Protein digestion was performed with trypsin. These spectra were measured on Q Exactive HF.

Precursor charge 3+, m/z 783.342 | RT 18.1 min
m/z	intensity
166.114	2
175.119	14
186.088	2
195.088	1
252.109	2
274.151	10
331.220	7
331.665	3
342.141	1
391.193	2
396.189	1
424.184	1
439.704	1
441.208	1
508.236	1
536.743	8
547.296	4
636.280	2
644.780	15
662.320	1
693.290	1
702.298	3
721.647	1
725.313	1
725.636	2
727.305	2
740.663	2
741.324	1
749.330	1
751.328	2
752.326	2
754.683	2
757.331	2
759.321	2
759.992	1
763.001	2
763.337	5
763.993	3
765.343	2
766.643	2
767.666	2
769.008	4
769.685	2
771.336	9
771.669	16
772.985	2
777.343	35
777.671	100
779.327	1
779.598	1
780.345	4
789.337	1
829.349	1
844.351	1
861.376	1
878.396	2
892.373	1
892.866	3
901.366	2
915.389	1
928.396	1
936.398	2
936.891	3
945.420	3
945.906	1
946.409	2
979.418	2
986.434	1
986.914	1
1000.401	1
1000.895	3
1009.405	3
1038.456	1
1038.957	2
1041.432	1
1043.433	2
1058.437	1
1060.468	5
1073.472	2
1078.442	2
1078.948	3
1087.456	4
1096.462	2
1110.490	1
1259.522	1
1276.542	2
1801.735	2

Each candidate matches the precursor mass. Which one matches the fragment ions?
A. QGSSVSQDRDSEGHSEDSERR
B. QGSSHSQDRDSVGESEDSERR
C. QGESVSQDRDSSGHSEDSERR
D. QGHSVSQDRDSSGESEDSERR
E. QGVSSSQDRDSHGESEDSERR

Option: A; peptide: QGSSVSQDRDSEGHSEDSERR.

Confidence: 99%
Fragment ions: {"p-17^3": 777.67, "p-18^3": 777.34, "y11^2": 644.78, "y1": 175.12, "y4^2": 274.15, "b8-18": 771.34, "y9^2": 536.74, "y2": 331.22, "b10": 1060.47, "y13^2": 780.35, "y4": 547.30, "b20^2": 1087.46, "b19-17^2": 1000.90, "y16-17^2": 936.89, "b20-17^2": 1078.95, "b19^2": 1009.41, "y5^2": 331.67, "y12^2": 702.30, "b17^2": 901.37, "b2": 186.09, "b12": 1276.54, "b17": 1801.74, "y18^2 13C": 1038.96, "b14-17^2": 727.31, "y16-18^2": 936.40, "y2^2": 166.11, "b10-17": 1043.43, "b20-18^2": 1078.44, "y7": 878.40, "y6^2": 396.19, "b19-18^2": 1000.40, "y7^2": 439.70, "y19^3": 721.65, "b8": 789.34, "b12-17": 1259.52, "y17-17^2": 986.43, "y8^2": 508.24, "y12-18^2": 693.29, "y18^2": 1038.46, "y5": 662.32, "y20^2": 1110.49, "internal GH": 195.09, "b4-18": 342.14, "y7-17": 861.38, "y14-17^2": 829.35, "b5-18": 441.21, "b15^2": 779.33}